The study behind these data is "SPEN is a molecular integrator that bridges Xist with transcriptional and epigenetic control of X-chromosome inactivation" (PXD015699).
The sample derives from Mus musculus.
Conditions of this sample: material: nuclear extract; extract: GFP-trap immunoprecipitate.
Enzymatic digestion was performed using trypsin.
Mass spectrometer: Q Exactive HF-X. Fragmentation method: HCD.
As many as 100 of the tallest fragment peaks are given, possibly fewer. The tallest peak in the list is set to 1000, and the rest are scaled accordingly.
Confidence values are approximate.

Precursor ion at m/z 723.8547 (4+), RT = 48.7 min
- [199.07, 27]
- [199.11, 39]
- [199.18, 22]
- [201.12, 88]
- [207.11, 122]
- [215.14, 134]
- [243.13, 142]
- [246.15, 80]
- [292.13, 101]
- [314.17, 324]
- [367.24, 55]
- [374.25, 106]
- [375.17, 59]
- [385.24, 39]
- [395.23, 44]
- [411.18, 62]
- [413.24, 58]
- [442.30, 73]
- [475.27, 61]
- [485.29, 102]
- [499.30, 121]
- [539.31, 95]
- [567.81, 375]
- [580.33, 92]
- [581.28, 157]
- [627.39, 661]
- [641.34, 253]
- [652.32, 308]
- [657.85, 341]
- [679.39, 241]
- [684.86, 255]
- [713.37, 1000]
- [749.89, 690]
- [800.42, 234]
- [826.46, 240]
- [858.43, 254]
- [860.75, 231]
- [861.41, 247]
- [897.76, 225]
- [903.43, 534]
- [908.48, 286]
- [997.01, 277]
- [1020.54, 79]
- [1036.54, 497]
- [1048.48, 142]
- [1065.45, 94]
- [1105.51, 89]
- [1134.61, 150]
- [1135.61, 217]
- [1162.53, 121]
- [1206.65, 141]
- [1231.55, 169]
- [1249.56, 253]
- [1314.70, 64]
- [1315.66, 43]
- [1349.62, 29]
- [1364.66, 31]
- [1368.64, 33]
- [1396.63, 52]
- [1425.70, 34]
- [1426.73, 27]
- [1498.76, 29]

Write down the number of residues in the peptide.
30 residues.

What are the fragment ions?
y3 +ARK (374.25), y6 +PGV (627.39), y10++ (475.27), y13 +GGA (1134.61), y13++ (567.81), y14++ +F (641.34), y15++ +S (684.86), y16++ +G (713.37), y28+++ (903.43), b3 +AIE (314.17), b9 (1048.48), b10 +G (1105.51), b11 +G (1162.53), b12 +S (1249.56), b13 +F (1396.63), b12-H2O (1231.55), a13 (1368.64), internal IE-CO (215.14), internal IE (243.13), internal GSF (292.13)

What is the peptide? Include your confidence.
AIEMERGNFGGSFAGSFGGAGGHAPGVARK - firm

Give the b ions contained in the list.
b3, b9, b10, b11, b12 and b13.

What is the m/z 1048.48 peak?
The peak at m/z 1048.48 is the ion b9, which here means the first 9 residues (AIEMERGNF), charge 1+.